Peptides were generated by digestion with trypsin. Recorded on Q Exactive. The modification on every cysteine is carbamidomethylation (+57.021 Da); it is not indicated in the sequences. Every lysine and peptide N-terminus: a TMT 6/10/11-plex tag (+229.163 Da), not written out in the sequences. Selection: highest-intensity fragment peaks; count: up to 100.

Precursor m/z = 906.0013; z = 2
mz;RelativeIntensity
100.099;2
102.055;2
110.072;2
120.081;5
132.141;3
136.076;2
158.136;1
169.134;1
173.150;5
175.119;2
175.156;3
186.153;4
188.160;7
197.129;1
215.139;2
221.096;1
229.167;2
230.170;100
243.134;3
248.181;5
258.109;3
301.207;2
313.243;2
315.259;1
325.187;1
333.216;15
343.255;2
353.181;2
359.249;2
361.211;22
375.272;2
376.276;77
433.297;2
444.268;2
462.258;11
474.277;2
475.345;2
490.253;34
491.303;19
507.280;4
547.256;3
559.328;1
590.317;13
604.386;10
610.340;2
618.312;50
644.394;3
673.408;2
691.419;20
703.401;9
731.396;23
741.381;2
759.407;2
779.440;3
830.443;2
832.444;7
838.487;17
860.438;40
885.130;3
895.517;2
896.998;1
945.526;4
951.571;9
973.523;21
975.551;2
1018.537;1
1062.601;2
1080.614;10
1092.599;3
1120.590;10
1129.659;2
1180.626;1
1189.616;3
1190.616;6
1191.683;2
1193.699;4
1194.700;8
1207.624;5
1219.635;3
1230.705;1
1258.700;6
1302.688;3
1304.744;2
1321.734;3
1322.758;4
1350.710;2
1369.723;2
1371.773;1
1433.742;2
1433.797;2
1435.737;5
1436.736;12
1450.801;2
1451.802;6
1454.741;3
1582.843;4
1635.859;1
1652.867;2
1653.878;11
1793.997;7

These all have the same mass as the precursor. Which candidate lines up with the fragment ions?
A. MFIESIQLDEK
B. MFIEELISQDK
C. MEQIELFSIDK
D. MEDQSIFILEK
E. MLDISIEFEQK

Candidate C. Matching the b and y ions to the spectrum gives 5 for A, 5 for B, 18 for C, 6 for D and 4 for E.

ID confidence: 99%
Peaks accounted for: imm E = 102.055, imm F = 120.081, internal-IE-28 = 215.139, tag ion = 230.170, internal-IE = 243.134, internal-EQ = 258.109, a1 = 333.216, y1-17 = 359.249, b1 = 361.211, y1 = 376.276, a2 = 462.258, y2-17 = 474.277, b2 = 490.253, y2 = 491.303, a3 = 590.317, y3 = 604.386, b3 = 618.312, y4-18 = 673.408, y4 = 691.419, a4 = 703.401, b4 = 731.396, a5 = 832.444, y5 = 838.487, b5 = 860.438, prec-18^2 = 896.998, a6 = 945.526, y6 = 951.571, b6 = 973.523, y7-18 = 1062.601, y7 = 1080.614, a7 = 1092.599, b7 = 1120.590, b8-18 = 1189.616, y8 = 1193.699, b8 = 1207.624, b9-18 = 1302.688, b10 = 1435.737, y10 = 1450.801